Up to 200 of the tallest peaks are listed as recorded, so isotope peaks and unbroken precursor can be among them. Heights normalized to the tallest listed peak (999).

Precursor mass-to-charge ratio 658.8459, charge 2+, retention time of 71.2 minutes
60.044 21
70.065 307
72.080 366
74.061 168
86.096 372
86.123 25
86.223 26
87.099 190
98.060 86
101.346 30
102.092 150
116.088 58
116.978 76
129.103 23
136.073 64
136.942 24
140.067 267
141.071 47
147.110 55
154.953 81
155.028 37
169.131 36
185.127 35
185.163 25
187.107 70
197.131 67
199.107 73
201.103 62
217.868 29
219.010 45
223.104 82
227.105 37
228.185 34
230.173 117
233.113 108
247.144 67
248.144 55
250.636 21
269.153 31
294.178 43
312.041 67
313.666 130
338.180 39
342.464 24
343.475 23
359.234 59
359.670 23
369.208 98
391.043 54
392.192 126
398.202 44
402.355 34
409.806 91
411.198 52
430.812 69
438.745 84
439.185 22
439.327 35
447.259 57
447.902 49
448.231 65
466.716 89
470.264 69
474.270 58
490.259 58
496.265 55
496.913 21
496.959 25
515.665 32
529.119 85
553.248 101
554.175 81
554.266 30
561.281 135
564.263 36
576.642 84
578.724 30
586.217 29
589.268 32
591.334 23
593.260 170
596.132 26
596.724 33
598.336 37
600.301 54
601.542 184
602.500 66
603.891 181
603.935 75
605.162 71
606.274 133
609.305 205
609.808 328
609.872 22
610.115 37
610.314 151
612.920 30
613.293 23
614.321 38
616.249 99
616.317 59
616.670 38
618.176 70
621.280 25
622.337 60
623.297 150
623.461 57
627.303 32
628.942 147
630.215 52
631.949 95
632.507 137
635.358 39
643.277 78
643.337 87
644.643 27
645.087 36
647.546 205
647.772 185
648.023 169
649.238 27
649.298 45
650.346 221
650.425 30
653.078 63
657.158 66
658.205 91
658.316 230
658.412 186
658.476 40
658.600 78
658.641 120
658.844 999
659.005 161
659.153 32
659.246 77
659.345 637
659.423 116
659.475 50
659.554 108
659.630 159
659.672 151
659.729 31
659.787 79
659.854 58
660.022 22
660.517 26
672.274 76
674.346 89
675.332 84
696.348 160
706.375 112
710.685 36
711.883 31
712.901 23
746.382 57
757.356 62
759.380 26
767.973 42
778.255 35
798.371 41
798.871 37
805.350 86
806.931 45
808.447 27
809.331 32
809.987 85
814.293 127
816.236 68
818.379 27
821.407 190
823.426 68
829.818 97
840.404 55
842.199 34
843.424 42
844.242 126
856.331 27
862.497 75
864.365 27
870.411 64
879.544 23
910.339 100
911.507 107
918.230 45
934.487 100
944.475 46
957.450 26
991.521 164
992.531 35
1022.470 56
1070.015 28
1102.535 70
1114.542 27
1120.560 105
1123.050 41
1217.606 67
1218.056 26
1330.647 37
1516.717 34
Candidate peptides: {"VPEGLFAEDLAR": "near certain, 99%"}
Modified residues: none; Monoisotopic mass: 1315.6772 Da; Precursor error: +0.0 ppm; Share of listed intensity explained: 21%; Stretches of unproven order: A7-E8, L10-R12
Peak labels: 658.844 = precursor++ | 86.096 = L/I immonium | 72.080 = V immonium | 70.065 = P immonium | 609.305 = y11++ | 821.407 = y7+ | 991.521 = y9+ | 1120.560 = y10+ | 934.487 = y8+ | 674.346 = y6+ | 643.337 = b6+ | 1102.535 = y10-H2O+ | 197.131 = b2+ | 1217.606 = y11+ | 359.234 = y3+ | 474.270 = y4+ | 496.265 = y9++ | 600.301 = y11-H2O++ | 843.424 = b8+ | 169.131 = a2+ | 992.531 = y9+ 13C

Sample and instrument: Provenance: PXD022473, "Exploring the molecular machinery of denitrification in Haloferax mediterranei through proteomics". Derived from Haloferax mediterranei ATCC 33500. Recorded for this sample: strain: R-4 (ATCC 33500); material: membrane fraction (detergent micelles); genotype: wild type; treatment: anaerobic with 50 mM nitrate (denitrifying); time: 6 days anaerobic incubation; medium: 20% salt water with 0.5% yeast extract; extract: Triton X-100 solubilised membrane proteins; method: reversed-phase peptide LC, positive ESI QTOF, Auto MS/MS. The enzyme used for digestion was trypsin. Fragmentation used: CID.